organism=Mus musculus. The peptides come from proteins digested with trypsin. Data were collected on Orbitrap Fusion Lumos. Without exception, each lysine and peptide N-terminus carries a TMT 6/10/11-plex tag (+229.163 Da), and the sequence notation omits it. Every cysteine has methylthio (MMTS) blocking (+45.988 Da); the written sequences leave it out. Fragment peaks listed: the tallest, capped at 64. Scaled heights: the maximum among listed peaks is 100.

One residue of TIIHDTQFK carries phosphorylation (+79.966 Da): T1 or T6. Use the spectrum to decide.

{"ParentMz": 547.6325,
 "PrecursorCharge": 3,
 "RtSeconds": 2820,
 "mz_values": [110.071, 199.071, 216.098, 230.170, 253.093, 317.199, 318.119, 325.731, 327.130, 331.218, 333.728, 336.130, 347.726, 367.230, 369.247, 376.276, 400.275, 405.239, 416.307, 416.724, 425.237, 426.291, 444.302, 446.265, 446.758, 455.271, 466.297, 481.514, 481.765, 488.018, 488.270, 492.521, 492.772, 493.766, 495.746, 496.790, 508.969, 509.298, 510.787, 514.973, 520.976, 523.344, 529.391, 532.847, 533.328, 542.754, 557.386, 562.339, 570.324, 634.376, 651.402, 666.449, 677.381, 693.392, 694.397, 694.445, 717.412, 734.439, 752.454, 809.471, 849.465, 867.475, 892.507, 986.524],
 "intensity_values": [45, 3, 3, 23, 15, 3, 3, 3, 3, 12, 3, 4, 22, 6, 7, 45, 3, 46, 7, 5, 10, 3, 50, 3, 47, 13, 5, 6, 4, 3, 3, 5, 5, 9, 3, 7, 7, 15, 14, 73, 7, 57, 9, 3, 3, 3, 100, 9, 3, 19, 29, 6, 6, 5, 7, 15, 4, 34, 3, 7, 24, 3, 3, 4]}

The site turns out to be T6: TIIHDT[Phospho]QFK. There is a fit between b5++ at 405.239, b2 at 444.302 and b3 at 557.386 and T6, and none between b5++ at 405.239, b2 at 444.302 and b3 at 557.386 and T1.

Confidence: 0.99
Peak assignments:
imm H	110.071
intact tag	230.170
HD internal	253.093
b1	331.218
b4++	347.726
y1	376.276
b5++	405.239
a2	416.307
y5-H3PO4++	425.237
b2-H2O	426.291
b2	444.302
b6-H3PO4++	446.758
y6-H3PO4++	493.766
b6++	495.746
b7-H3PO4++	510.787
precursor-H3PO4+++	514.973
y2	523.344
a3	529.391
y6++	542.754
b3	557.386
y3-NH3	634.376
y3	651.402
a4	666.449
b4	694.445
y4-H3PO4	734.439
b5	809.471
y5-H3PO4	849.465
b6-H3PO4	892.507
y6-H3PO4	986.524